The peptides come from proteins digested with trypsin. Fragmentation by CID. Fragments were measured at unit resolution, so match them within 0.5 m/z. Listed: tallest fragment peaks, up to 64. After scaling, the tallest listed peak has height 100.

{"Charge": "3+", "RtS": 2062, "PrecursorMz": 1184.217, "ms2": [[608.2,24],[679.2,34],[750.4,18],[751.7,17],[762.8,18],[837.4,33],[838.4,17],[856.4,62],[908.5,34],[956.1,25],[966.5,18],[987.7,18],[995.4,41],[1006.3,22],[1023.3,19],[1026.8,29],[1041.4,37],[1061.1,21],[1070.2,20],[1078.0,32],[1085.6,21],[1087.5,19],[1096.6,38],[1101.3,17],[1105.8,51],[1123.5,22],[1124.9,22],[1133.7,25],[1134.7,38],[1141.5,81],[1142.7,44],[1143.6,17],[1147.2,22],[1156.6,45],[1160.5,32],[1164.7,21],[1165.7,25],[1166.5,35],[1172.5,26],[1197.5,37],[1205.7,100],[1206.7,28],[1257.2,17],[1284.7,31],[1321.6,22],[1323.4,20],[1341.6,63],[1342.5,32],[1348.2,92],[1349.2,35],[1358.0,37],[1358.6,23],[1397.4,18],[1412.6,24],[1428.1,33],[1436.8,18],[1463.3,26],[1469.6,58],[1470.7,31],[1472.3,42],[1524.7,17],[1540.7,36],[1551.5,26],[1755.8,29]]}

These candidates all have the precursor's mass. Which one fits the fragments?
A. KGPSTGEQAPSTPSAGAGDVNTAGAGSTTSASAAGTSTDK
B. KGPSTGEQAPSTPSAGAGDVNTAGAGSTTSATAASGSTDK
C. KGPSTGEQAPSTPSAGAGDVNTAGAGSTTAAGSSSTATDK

Candidate A: KGPSTGEQAPSTPSAGAGDVNTAGAGSTTSASAAGTSTDK. Count of matched b and y ions: 32 for A, 27 for B and 23 for C.

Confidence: confident
Fragment assignments: y6 608.2, y7 679.2, y8 750.4, b17^2 762.8, y9 837.4, b9 856.4, y10 908.5, y11 995.4, b22^2 1006.3, b23^2 1041.4, b24-18^2 1061.1, b24^2 1070.2, y25^2 1078.0, y12 or b25-18^2 1096.6, b25^2 1105.8, b12-18 1123.5, b26-18^2 1124.9, b12 1141.5, b12 M+1 1142.7, y13 1197.5, y28^2 1205.7, y14 1284.7, y15 1341.6, y15 M+1 1342.5, y31^2 1348.2, b31^2 1358.0, y16 1412.6, b33^2 1436.8, b34-18^2 1463.3, y17 1469.6, y17 M+1 1470.7, b34^2 1472.3, b17 1524.7, y18 1540.7, b36^2 1551.5, y20 1755.8